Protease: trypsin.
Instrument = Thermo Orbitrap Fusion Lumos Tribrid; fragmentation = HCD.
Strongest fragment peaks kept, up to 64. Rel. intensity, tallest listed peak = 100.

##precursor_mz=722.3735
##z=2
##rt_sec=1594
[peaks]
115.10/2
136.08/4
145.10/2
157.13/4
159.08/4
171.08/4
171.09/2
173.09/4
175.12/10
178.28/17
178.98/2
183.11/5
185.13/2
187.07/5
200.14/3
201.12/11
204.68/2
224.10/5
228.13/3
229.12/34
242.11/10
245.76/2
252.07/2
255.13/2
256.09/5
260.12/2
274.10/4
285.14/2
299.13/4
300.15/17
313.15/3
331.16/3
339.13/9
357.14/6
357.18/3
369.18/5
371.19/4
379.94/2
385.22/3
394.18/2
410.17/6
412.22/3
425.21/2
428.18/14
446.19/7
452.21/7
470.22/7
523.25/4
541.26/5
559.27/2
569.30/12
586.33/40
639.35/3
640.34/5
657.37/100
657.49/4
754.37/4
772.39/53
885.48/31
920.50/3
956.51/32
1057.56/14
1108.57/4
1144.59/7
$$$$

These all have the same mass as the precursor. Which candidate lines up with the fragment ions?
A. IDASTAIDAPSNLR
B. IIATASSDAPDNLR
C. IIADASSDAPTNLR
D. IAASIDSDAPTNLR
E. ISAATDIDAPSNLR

Candidate A. Looking at matched b and y ions, we get 11 for A, 2 for B, 1 for C, 2 for D and 7 for E.

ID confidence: confident, 99%
Explained peaks: int. TA-CO 145.10 | int. AI-CO 157.13 | int. AS 159.08 | int. TA 173.09 | y1 175.12 | int. AI 185.13 | int. DA 187.07 | int. NL-CO 200.14 | a2 201.12 | int. NL 228.13 | b2 229.12 | int. AST-H2O 242.11 | int. DAS-H2O 256.09 | int. AST 260.12 | int. DAS 274.10 | int. PSN 299.13 | b3 300.15 | int. ASTA 331.16 | b4-H2O 369.18 | int. AIDA 371.19 | y3-NH3 385.22 | int. PSNL 412.22 | b5-H2O 470.22 | b6-H2O 541.26 | b6 559.27 | y5-NH3 569.30 | y5 586.33 | y6-H2O 639.35 | y6-NH3 640.34 | y6 657.37 | y7-H2O 754.37 | y7 772.39 | y8 885.48 | y9 956.51 | y10 1057.56 | y11 1144.59